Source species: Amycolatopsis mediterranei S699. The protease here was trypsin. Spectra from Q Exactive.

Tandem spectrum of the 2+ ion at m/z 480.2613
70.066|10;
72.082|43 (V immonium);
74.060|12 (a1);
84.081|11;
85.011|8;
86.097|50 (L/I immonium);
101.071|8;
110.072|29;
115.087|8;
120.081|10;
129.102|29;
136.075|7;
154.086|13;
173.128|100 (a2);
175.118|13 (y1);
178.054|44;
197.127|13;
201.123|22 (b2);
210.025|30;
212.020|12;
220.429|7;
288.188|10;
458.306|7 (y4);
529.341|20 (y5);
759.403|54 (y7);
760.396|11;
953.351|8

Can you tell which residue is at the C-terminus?
Arginine, i.e. R.

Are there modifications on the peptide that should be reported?
No, none.

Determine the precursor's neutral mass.
From (m/z − 1.00728) × 2 we get 958.508 Da.

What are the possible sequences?
TVDDAVALR
Assignment confidence: confident
Alternatives: none

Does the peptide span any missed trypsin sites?
None present.

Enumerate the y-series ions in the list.
y1, y4, y5 and y7.

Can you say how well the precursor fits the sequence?
Theoretical m/z 480.2615; mass error -0.3 ppm.